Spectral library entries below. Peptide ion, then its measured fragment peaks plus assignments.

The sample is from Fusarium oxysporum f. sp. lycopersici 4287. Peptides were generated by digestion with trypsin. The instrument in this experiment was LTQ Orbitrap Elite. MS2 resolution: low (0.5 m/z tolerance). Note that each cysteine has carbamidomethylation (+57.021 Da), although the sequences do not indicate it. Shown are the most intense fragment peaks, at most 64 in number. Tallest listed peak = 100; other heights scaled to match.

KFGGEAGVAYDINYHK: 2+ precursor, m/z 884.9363
1) (129.09,57) "y1-18"
2) (130.25,15)
3) (131.98,9)
4) (171.05,15)
5) (211.27,16)
6) (212.90,17)
7) (231.12,18)
8) (258.10,8) "b2-18"
9) (260.90,15)
10) (266.22,9) "y2-18"
11) (284.15,28) "y2"
12) (338.02,14)
13) (346.94,9)
14) (350.05,13)
15) (369.36,10)
16) (373.06,12)
17) (375.48,30)
18) (391.16,14)
19) (409.13,13)
20) (426.16,12)
21) (443.42,8)
22) (447.06,12) "y3"
23) (478.18,9)
24) (487.01,9)
25) (491.56,12)
26) (501.35,12) "b5-18"
27) (511.06,13)
28) (528.38,14)
29) (530.52,15)
30) (560.28,13)
31) (571.36,21)
32) (587.77,18)
33) (589.10,14)
34) (591.40,20)
35) (625.51,59)
36) (630.29,16) "b7-17"
37) (638.64,17)
38) (643.23,16)
39) (657.07,19)
40) (674.46,19) "y5"
41) (679.58,22)
42) (697.98,25)
43) (725.99,16)
44) (750.03,69)
45) (751.21,100)
46) (760.92,13)
47) (765.98,15)
48) (774.92,15)
49) (812.01,13)
50) (826.58,13)
51) (844.34,12)
52) (852.72,16)
53) (856.01,23)
54) (862.45,21)
55) (875.96,12) "precursor-18^2"
56) (900.52,9)
57) (952.37,10) "y7"
58) (1023.60,17) "y8"
59) (1040.48,10)
60) (1095.60,12) "b11"
61) (1132.57,8)
62) (1135.75,9)
63) (1208.59,10) "b12"
64) (1232.73,12) "y11-18"
Assignment confidence: very high, 99%

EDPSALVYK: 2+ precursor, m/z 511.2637
1) (129.11,38) "y1-18"
2) (130.12,27)
3) (133.07,12)
4) (136.10,23) "Y immonium"
5) (147.14,41) "y1"
6) (155.11,9)
7) (157.07,22)
8) (167.02,12)
9) (173.14,7)
10) (181.07,40)
11) (183.16,6)
12) (184.15,13)
13) (185.17,100)
14) (186.18,8)
15) (199.07,43)
16) (200.14,7)
17) (212.19,10)
18) (213.23,23)
19) (217.12,26) "a2"
20) (223.30,10)
21) (227.12,37) "b2-18"
22) (228.03,7)
23) (235.07,14)
24) (238.07,14)
25) (245.01,14) "b2"
26) (256.14,29)
27) (272.15,23)
28) (310.18,77) "y2"
29) (322.97,18)
30) (369.23,48)
31) (370.09,34)
32) (371.18,27)
33) (373.86,34)
34) (375.91,42)
35) (389.30,85) "y7^2"
36) (393.85,33)
37) (409.27,43) "y3"
38) (435.63,20)
39) (450.51,18)
40) (464.15,18)
41) (468.26,24)
42) (469.91,27)
43) (493.04,12)
44) (522.40,14) "y4"
45) (534.27,10)
46) (545.21,7)
47) (562.07,11)
48) (562.95,6)
49) (591.28,6)
50) (593.43,25) "y5"
51) (594.35,9) "y5+i"
52) (632.25,8)
53) (650.40,7)
54) (662.45,8) "y6-18"
55) (675.41,9)
56) (680.49,72) "y6"
57) (681.49,18) "y6+i"
58) (687.63,6)
59) (690.53,10)
60) (704.28,6)
61) (747.32,7)
62) (771.38,11)
63) (777.53,41) "y7"
64) (778.56,7) "y7+i"
Assignment confidence: very high, 99%

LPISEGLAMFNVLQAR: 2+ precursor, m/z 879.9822
1) (175.07,22) "y1"
2) (181.27,10)
3) (183.11,73) "a2"
4) (211.13,100) "b2"
5) (212.22,20)
6) (217.18,10)
7) (280.25,12)
8) (298.31,26)
9) (306.33,12) "b3-18"
10) (324.24,11) "b3"
11) (325.23,9)
12) (357.24,14) "y3-17"
13) (369.21,11)
14) (374.41,13) "y3"
15) (393.33,10) "b4-18"
16) (409.14,14)
17) (411.35,24) "b4"
18) (419.36,9)
19) (427.25,12)
20) (447.35,12)
21) (466.10,13)
22) (484.26,12)
23) (487.24,15) "y4"
24) (494.43,10)
25) (512.14,10)
26) (516.32,18)
27) (535.76,11)
28) (544.43,13)
29) (563.51,12)
30) (568.71,13)
31) (569.49,19) "y5-17 or a6"
32) (570.36,13)
33) (586.50,12) "y5"
34) (597.38,18) "b6"
35) (620.32,11)
36) (641.88,14)
37) (668.99,12)
38) (682.57,13) "a7 or y6-18"
39) (683.51,12)
40) (700.47,24) "y6"
41) (707.66,12)
42) (710.10,12)
43) (717.67,15)
44) (730.99,12)
45) (781.52,10) "b8"
46) (783.44,10)
47) (814.64,9)
48) (847.52,43) "y7"
49) (848.57,19) "y7+i"
50) (853.82,11)
51) (859.71,10)
52) (871.63,11)
53) (978.63,52) "y8"
54) (979.58,29) "y8+i"
55) (1049.69,90) "y9"
56) (1050.69,43) "y9+i"
57) (1051.67,11)
58) (1163.77,12)
59) (1219.76,42) "y11"
60) (1220.82,51)
61) (1348.83,13) "y12"
62) (1349.86,11) "y12+i"
63) (1435.84,13) "y13"
64) (1436.89,16)
Assignment confidence: very high, 99%

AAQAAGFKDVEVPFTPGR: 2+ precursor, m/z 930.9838
1) (129.14,23)
2) (159.11,13)
3) (175.05,14) "y1"
4) (271.24,14) "b3"
5) (276.28,16)
6) (283.14,10)
7) (297.19,15)
8) (310.20,11)
9) (328.21,11)
10) (329.22,28) "y3"
11) (342.17,43) "b4"
12) (368.11,10)
13) (390.27,12)
14) (444.36,22)
15) (447.36,15)
16) (448.25,18)
17) (470.24,12) "b6"
18) (472.28,12)
19) (486.38,11)
20) (543.79,26)
21) (547.39,13)
22) (573.59,11)
23) (577.23,13) "y5"
24) (592.36,12)
25) (614.62,18)
26) (617.53,18) "b7"
27) (631.37,16)
28) (648.33,16)
29) (672.52,16)
30) (674.47,100) "y6"
31) (675.49,21) "y6+i"
32) (704.93,17)
33) (725.23,15) "y13^2"
34) (731.51,15)
35) (752.33,25)
36) (760.82,19)
37) (761.75,18)
38) (773.38,28) "y7"
39) (793.31,26)
40) (795.75,19)
41) (801.04,50)
42) (821.72,90)
43) (828.99,24)
44) (851.28,19)
45) (860.92,56)
46) (871.13,18)
47) (900.05,21)
48) (902.70,23) "y8"
49) (909.27,27)
50) (922.52,38)
51) (1001.72,24) "y9"
52) (1002.53,17) "y9+i"
53) (1019.41,11)
54) (1045.92,13)
55) (1047.69,15)
56) (1088.74,12) "b11"
57) (1095.09,11)
58) (1104.26,11)
59) (1116.75,40) "y10"
60) (1117.75,21) "y10+i"
61) (1138.68,10)
62) (1187.78,11) "b12"
63) (1188.76,10) "b12+i"
64) (1244.75,26) "y11"
Assignment confidence: very high, 99%